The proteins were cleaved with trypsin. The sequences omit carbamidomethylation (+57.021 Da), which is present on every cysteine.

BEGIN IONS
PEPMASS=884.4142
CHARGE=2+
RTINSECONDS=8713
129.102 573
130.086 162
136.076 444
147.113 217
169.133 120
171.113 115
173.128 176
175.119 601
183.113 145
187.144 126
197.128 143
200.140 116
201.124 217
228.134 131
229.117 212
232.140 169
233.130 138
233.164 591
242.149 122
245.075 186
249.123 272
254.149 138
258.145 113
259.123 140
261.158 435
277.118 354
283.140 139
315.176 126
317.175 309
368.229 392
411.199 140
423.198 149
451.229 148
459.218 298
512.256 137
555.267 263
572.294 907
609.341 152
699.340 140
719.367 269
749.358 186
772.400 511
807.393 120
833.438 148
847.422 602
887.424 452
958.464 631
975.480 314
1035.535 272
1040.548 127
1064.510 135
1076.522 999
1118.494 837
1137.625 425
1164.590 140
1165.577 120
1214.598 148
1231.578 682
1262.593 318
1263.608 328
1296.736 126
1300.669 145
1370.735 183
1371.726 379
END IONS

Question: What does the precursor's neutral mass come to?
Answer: The expression (m/z − 1.00728) × 2 evaluates to 1766.814 Da.

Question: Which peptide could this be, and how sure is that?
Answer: FETQWTQGAFPGWGR (near certain, 99%)

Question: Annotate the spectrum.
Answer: 175.119 y1, 232.140 y2, 249.123 a2, 277.118 b2, 555.267 y5-NH3, 572.294 y5, 719.367 y6, 847.422 y8, 958.464 y9-NH3, 975.480 y9, 1076.522 y10, 1262.593 y11

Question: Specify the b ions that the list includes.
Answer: b2.

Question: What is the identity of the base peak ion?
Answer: Ion: y10. m/z: 1076.522. Corresponds to the last 10 residues (TQGAFPGWGR), charge 1+.

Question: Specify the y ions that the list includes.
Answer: y1, y2, y5, y6, y8, y9, y10 and y11.

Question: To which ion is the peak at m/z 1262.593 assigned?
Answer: The signal at m/z 1262.593 is annotated y11: the last 11 residues (WTQGAFPGWGR), charge 1+.